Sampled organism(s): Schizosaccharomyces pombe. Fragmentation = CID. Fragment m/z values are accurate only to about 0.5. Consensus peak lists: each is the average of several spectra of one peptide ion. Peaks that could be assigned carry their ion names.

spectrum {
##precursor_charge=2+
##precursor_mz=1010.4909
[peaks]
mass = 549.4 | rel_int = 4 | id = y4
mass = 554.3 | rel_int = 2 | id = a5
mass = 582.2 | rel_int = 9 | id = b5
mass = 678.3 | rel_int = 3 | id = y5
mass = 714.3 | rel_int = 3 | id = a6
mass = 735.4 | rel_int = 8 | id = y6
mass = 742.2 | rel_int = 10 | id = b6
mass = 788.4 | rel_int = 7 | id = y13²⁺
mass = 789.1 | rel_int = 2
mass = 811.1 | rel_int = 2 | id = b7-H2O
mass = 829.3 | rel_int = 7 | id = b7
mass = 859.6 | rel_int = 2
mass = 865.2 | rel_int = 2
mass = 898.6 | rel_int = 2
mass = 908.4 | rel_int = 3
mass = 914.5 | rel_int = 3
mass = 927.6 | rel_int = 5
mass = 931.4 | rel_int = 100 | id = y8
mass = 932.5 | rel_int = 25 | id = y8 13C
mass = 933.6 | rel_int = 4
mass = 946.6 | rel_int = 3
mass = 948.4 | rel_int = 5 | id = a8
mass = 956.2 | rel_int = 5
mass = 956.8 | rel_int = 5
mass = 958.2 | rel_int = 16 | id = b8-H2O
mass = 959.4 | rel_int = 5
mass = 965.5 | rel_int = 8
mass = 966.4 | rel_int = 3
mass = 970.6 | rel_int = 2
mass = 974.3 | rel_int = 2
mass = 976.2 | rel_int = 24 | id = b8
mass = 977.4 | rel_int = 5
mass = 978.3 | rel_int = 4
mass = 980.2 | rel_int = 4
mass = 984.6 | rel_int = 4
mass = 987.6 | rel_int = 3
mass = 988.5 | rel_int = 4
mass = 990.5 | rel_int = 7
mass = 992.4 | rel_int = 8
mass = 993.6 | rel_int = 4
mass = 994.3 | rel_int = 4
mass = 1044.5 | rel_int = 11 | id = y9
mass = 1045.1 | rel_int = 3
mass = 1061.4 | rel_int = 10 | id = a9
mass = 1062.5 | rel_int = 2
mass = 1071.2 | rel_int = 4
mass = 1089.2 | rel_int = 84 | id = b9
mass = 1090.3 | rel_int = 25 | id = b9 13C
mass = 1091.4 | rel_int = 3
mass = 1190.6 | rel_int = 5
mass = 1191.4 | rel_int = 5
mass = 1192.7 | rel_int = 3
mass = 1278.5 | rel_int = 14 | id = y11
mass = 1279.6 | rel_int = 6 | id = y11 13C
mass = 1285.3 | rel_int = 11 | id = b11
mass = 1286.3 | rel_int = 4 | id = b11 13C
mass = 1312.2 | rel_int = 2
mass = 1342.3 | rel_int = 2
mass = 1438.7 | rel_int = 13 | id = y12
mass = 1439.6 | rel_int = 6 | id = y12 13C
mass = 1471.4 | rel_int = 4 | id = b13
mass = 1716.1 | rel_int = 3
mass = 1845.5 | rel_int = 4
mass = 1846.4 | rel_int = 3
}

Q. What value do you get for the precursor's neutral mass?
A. From (m/z − 1.00728) × 2 we get 2018.967 Da.

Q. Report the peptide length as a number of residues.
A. It has 17 residues.

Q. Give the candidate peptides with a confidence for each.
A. Q[Gln->pyro-Glu]LGYHC[Carbamidomethyl]SFIPVGEFQVR (confident, 99%)

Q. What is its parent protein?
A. Large ribosomal subunit protein uL4m (yml6, O74801), residues 186 to 202.

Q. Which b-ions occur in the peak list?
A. b5, b6, b7, b8, b9, b11 and b13.